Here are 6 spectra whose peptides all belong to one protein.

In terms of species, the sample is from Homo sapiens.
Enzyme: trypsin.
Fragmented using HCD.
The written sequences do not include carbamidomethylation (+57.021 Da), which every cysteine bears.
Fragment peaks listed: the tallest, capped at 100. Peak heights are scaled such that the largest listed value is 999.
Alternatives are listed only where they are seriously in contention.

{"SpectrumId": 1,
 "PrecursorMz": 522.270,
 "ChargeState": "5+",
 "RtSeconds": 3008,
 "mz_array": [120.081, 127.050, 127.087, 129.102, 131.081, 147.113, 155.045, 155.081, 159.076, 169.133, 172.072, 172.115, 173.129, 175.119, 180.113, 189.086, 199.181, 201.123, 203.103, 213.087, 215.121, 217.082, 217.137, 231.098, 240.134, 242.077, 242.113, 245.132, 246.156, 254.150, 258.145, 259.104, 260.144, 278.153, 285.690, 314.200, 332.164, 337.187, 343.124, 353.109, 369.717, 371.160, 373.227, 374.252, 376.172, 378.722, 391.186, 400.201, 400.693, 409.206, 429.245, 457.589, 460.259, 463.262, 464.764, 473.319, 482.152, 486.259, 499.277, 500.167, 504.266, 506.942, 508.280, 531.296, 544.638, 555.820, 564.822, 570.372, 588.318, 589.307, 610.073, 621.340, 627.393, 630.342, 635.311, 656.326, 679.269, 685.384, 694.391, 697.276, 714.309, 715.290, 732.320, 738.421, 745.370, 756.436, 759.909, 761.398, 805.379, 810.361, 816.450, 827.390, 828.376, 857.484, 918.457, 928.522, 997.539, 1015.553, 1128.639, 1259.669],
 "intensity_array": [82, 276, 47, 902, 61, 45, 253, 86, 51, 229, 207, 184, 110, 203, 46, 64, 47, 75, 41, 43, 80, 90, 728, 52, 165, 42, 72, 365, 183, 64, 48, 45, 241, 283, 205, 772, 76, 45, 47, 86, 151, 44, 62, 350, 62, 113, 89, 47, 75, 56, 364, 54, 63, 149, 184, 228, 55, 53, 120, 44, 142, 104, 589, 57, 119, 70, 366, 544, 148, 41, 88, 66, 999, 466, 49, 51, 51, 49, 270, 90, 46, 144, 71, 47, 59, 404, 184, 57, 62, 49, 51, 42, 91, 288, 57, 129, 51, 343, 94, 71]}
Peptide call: GNSEEKSLMIMKMISATEGPVKAR, very high
Matched peaks: internal GP-CO at 127.087, internal SA-CO at 131.081, b2-NH3 at 155.045, internal GP at 155.081, internal SA at 159.076, b2 at 172.072, internal SL-CO at 173.129, y1 at 175.119, internal SE-CO at 189.086, internal SL at 201.123, internal TE-CO at 203.103, internal TE-H2O at 213.087, internal SE at 217.082, internal LM-CO at 217.137, internal TE at 231.098, internal EK-H2O at 240.134, b3-NH3 at 242.077, internal LM at 245.132, y2 at 246.156, internal GPV at 254.150, internal EK at 258.145, b3 at 259.104, internal MK at 260.144, y5++ at 285.690, y6++ at 314.200, internal SLM at 332.164, y7-H2O++ at 369.717, internal IMK at 373.227, y3 at 374.252, internal MIM at 376.172, y7++ at 378.722, internal MKM at 391.186, y8++ at 429.245, internal KSLM at 460.259, y13+++ at 463.262, y9++ at 464.764, y4 at 473.319, y10-H2O++ at 499.277, b5-NH3 at 500.167, internal MIMK at 504.266, y14+++ at 506.942, y10++ at 508.280, y15+++ at 544.638, y11-H2O++ at 555.820, y11++ at 564.822, y5 at 570.372, y16+++ at 588.318, y12-H2O++ at 621.340, y6 at 627.393, y12++ at 630.342, y13-H2O++ at 685.384, y13++ at 694.391, b7-H2O at 714.309, b7-NH3 at 715.290, b7 at 732.320, y7-H2O at 738.421, b21+++ at 745.370, y7 at 756.436, y14++ at 759.909, y15++ at 816.450, b8-H2O at 827.390, b8-NH3 at 828.376, y8 at 857.484, y9 at 928.522, y10-H2O at 997.539, y10 at 1015.553, y11 at 1128.639, y12 at 1259.669

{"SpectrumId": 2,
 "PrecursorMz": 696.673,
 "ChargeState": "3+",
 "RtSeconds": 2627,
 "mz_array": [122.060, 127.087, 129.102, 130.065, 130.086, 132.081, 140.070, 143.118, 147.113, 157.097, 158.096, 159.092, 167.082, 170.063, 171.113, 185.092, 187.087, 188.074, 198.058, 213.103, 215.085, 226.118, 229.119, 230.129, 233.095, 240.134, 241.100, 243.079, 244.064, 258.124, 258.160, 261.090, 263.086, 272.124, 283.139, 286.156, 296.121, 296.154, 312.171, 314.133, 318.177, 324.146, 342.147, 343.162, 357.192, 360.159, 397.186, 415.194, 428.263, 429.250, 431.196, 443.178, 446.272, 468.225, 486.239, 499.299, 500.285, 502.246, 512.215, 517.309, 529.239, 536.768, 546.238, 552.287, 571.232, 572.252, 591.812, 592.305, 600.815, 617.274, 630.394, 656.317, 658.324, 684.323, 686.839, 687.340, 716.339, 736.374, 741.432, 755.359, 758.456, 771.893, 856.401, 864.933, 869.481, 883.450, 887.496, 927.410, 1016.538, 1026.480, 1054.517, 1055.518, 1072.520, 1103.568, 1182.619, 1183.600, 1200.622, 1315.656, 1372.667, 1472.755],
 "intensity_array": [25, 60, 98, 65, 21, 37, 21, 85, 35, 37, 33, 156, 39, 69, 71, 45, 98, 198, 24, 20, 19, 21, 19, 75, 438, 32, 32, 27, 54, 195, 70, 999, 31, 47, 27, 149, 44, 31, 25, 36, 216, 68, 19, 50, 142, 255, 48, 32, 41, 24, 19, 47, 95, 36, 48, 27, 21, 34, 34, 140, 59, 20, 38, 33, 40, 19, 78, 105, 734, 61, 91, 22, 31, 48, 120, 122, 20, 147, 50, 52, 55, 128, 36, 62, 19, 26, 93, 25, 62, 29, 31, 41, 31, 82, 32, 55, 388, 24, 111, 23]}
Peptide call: MEVWAVGDPSEEQLAKGNK, very high
Matched peaks: y1-H2O at 129.102, y1-NH3 at 130.086, internal AV-CO at 143.118, y1 at 147.113, internal VG at 157.097, immonium W at 159.092, internal PS-H2O at 167.082, internal AV at 171.113, internal PS at 185.092, internal EV at 229.119, internal WA-CO at 230.129, a2 at 233.095, b2-H2O at 243.079, internal WA at 258.124, internal VW-CO at 258.160, b2 at 261.090, internal VGD at 272.124, internal VW at 286.156, internal PSE at 314.133, y3 at 318.177, b3-H2O at 342.147, internal AVGD at 343.162, internal VWA at 357.192, b3 at 360.159, internal EVW-H2O at 397.186, internal EVW at 415.194, y4-H2O at 428.263, y4-NH3 at 429.250, internal PSEE at 443.178, y4 at 446.272, y5-NH3 at 500.285, y5 at 517.309, b4 at 546.238, y10++ at 552.287, y11-H2O++ at 591.812, y11-NH3++ at 592.305, y11++ at 600.815, b5 at 617.274, y6 at 630.394, y12++ at 658.324, internal PSEEQL at 684.323, y13++ at 686.839, y13++ M+1 at 687.340, b6 at 716.339, y14++ at 736.374, y7-NH3 at 741.432, b7-H2O at 755.359, y7 at 758.456, y15++ at 771.893, y16++ at 864.933, y8-H2O at 869.481, y8 at 887.496, y9 at 1016.538, y10 at 1103.568, y11-H2O at 1182.619, y11-NH3 at 1183.600, y11 at 1200.622, y12 at 1315.656, y13 at 1372.667

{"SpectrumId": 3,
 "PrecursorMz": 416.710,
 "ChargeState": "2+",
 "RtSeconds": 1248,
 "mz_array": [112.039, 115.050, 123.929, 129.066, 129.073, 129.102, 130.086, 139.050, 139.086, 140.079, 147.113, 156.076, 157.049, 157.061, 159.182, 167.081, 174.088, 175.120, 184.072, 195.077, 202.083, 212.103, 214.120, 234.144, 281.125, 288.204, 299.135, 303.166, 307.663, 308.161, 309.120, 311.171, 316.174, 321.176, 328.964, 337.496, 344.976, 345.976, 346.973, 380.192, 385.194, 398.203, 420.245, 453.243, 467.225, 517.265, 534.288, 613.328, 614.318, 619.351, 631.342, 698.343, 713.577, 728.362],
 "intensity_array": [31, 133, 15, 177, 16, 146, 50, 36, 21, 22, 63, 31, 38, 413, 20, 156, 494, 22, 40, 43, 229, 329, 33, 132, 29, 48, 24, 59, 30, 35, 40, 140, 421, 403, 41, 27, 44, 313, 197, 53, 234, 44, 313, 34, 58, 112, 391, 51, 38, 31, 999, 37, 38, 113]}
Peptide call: NSPNVSSK, very high
Matched peaks: y1-H2O at 129.102, y1-NH3 at 130.086, y1 at 147.113, a2 at 174.088, b2-H2O at 184.072, b2 at 202.083, internal PN at 212.103, internal NV at 214.120, y2 at 234.144, b3-H2O at 281.125, b3 at 299.135, y3-H2O at 303.166, y6-NH3++ at 307.663, internal PNV at 311.171, y6++ at 316.174, y3 at 321.176, internal SPNV at 398.203, y4 at 420.245, y5-NH3 at 517.265, y5 at 534.288, y6-H2O at 613.328, y6-NH3 at 614.318, y6 at 631.342

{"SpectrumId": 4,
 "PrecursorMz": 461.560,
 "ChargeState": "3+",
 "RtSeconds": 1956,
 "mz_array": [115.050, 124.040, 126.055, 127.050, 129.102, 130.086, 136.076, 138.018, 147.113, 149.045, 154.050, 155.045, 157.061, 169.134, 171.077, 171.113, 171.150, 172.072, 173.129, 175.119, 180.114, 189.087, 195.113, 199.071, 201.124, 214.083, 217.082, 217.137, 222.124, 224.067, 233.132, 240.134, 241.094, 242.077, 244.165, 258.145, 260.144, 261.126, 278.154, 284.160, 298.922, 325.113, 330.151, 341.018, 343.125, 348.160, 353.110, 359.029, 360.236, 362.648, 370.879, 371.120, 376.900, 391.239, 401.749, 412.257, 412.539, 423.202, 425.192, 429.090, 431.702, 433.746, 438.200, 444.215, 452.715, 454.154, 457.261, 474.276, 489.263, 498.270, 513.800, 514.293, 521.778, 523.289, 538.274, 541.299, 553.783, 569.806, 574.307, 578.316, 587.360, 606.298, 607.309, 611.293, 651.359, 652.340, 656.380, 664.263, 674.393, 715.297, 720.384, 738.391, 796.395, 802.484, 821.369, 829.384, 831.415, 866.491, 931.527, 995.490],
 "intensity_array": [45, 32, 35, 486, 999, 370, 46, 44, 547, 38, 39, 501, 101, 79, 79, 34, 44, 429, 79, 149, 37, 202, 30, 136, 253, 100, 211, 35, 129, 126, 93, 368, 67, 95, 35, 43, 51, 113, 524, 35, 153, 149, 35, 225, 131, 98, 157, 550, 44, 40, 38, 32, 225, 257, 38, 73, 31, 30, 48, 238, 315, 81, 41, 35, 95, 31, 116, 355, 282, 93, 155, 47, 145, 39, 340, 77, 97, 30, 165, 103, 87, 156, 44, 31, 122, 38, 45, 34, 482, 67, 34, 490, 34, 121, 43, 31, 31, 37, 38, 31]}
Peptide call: GNSEEKSLM[+15.9949]IMK, very high
Matched peaks: y1-H2O at 129.102, y1-NH3 at 130.086, y1 at 147.113, b2-NH3 at 155.045, b2 at 172.072, b3-H2O at 241.094, b3-NH3 at 242.077, y2-H2O at 260.144, y2-NH3 at 261.126, y2 at 278.154, internal SLM[+15.9949]-H2O at 330.151, internal SLM[+15.9949] at 348.160, b4-NH3 at 371.120, y3 at 391.239, y7-CH4SO++ at 401.749, b8++ at 423.202, y7++ at 433.746, y4-CH4SO at 474.276, y8-H2O++ at 489.263, y8++ at 498.270, y4 at 538.274, y9-H2O++ at 553.783, y5-CH4SO at 587.360, y5 at 651.359, y6-CH4SO at 674.393, b7-NH3 at 715.297, y6-H2O at 720.384, y6 at 738.391, y7-CH4SO at 802.484, y7 at 866.491, y8-CH4SO at 931.527

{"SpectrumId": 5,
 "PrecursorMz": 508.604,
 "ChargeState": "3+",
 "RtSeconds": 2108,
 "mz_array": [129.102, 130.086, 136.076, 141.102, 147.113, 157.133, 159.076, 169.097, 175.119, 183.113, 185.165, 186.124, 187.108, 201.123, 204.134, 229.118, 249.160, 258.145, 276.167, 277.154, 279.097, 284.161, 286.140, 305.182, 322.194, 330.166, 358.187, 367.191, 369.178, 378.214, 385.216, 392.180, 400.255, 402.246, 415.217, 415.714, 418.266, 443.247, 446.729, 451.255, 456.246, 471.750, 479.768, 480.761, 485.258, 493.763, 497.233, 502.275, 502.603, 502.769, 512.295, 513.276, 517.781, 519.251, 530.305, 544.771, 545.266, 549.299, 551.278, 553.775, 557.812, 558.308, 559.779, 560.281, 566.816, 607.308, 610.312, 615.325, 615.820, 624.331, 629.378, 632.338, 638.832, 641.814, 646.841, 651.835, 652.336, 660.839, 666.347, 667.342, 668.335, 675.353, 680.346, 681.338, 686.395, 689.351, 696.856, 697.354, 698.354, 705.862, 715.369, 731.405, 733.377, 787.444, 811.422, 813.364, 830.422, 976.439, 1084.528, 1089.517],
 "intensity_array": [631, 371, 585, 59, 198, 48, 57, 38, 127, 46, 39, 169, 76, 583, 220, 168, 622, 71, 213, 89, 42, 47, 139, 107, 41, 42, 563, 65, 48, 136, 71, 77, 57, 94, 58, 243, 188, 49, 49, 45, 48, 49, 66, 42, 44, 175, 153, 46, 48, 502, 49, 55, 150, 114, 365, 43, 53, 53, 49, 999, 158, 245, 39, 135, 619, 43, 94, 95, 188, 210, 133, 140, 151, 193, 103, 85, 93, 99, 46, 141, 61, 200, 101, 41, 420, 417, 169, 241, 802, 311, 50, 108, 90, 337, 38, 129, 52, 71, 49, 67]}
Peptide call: LYDGMRRVDLTGK, very high
Matched peaks: y1-H2O at 129.102, y1-NH3 at 130.086, immonium Y at 136.076, y1 at 147.113, internal TG at 159.076, y2-H2O at 186.124, y2-NH3 at 187.108, y4-NH3++ at 201.123, y2 at 204.134, internal DL at 229.118, a2 at 249.160, y5-H2O++ at 258.145, b2 at 277.154, internal YD at 279.097, y3 at 305.182, internal DLT at 330.166, y10+++ at 378.214, b3 at 392.180, y4-H2O at 400.255, y4 at 418.266, b7++ at 446.729, parent-H2O+++ at 502.603, b9-H2O++ at 544.771, b9-NH3++ at 545.266, b9++ at 553.775, y10-H2O++ at 557.812, y10-NH3++ at 558.308, y10++ at 566.816, b10++ at 610.312, y11-NH3++ at 615.820, y11++ at 624.331, b11-H2O++ at 651.835, b11-H2O++ M+1 at 652.336, b11++ at 660.839, b12-H2O++ at 680.346, b12++ at 689.351, y12-H2O++ at 696.856, y12-NH3++ at 697.354, y12++ at 705.862, b9-NH3 at 1089.517

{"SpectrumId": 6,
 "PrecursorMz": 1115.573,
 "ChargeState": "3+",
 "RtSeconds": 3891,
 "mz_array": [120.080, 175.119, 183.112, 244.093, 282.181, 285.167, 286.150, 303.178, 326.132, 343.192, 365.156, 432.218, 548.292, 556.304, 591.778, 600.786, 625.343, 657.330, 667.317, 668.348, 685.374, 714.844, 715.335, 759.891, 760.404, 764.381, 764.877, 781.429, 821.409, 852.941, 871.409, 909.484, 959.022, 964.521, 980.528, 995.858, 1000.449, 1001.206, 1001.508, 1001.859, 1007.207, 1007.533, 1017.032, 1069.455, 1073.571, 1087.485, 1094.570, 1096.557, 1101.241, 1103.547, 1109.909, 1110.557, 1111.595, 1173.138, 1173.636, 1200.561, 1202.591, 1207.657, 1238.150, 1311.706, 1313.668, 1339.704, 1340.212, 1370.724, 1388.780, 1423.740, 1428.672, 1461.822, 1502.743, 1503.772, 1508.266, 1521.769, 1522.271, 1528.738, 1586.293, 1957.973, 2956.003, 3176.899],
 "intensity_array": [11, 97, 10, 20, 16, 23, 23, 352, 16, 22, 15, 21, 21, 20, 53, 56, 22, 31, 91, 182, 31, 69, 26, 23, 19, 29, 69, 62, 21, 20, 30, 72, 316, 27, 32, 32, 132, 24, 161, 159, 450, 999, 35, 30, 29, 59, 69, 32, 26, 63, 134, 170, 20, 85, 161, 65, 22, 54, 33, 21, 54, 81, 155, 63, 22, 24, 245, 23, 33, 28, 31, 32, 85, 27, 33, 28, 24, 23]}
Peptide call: [-17.0265]-QVDQGRGFESILDVLSVMYINAQLPREQR, very high
Matched peaks: immonium F at 120.080, y1 at 175.119, a2 at 183.112, internal DQ at 244.093, y2-H2O at 285.167, y2-NH3 at 286.150, y2 at 303.178, b3 at 326.132, y5++ at 343.192, y3 at 432.218, y9++ at 556.304, b11-H2O++ at 591.778, b11++ at 600.786, b12++ at 657.330, b6 at 667.317, y5-NH3 at 668.348, y5 at 685.374, b13++ at 714.844, y12++ at 759.891, b14++ at 764.381, y6-NH3 at 781.429, y14++ at 852.941, b8 at 871.409, y15++ at 909.484, y16++ at 959.022, y8-NH3 at 980.528, b9 at 1000.449, y17-H2O++ at 1007.533, b10-H2O at 1069.455, b10 at 1087.485, y9-NH3 at 1094.570, parent-NH3+++ at 1109.909, y9 at 1111.595, y20++ at 1173.138, y20++ M+1 at 1173.636, b11 at 1200.561, y10-NH3 at 1207.657, b12 at 1313.668, y23++ at 1339.704, y23++ M+1 at 1340.212, y11-NH3 at 1370.724, b13 at 1428.672, b27++ at 1521.769, b27++ M+1 at 1522.271, b18 at 1957.973

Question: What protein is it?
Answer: MTOR-associated protein MEAK7 (MEAK7, Q6P9B6).

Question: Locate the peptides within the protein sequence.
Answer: NSPNVSSK (36-43), LYDGMRRVDLTGK (66-78), GNSEEKSLMIMK (101-112), GNSEEKSLMIMKMISATEGPVKAR (101-124), QVDQGRGFESILDVLSVMYINAQLPREQR (235-263), MEVWAVGDPSEEQLAKGNK (406-424).

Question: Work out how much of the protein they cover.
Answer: Out of 456 residues, 93; that is 20%.